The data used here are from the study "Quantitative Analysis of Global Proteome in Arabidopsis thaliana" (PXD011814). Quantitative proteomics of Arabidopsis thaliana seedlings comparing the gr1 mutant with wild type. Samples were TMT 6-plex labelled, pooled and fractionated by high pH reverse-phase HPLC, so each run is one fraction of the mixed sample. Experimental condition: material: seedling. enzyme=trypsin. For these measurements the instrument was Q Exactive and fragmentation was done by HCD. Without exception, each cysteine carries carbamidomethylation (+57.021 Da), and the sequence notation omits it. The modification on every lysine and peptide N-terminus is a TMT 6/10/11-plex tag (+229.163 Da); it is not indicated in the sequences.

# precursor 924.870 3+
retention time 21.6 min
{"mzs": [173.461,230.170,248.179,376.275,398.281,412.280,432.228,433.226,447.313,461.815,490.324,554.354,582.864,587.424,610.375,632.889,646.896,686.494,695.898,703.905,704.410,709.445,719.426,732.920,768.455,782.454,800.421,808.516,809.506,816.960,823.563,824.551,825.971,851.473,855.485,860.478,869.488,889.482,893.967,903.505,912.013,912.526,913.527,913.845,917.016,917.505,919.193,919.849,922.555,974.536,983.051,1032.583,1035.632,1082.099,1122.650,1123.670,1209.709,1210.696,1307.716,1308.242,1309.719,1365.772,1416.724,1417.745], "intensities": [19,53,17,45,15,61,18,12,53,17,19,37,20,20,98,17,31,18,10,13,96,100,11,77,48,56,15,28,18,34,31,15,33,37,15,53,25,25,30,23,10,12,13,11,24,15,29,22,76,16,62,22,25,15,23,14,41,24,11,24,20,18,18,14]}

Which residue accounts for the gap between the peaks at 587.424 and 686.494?
Gap: 99.070 | Match: valine (V) | Residue mass: 99.068

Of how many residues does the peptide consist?
A total of 20 residues.

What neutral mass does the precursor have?
In daltons, 2771.588, from (m/z − 1.00728) × 3.

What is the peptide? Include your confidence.
KVHVGQGQDGVSSINVVYAK
Estimated probability: 99%

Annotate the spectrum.
230.17	intact tag
376.28	y1
412.28	b3^2
447.31	y2
461.82	b4^2
490.32	b5^2
554.35	b6^2
582.86	b7^2
587.42	b1
610.38	y3
646.90	b8^2
686.49	b2
695.90	b9-NH3^2
704.41	b9^2
709.45	y4
732.92	b10^2
782.45	b11^2
808.52	y5
816.96	b12-H2O^2
823.56	b3
825.97	b12^2
860.48	b13-H2O^2
869.49	b13^2
917.02	b14-H2O^2
917.51	b14-NH3^2
919.19	prec-NH3^3
922.56	y6
974.54	b15-NH3^2
983.05	b15^2
1032.58	b16^2
1035.63	y7
1209.71	y9

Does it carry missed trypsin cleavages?
Missed cleavage count: 1; located after K1.

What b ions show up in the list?
b1, b2, b3, b4, b5, b6, b7, b8, b9, b10, b11, b12, b13, b15 and b16.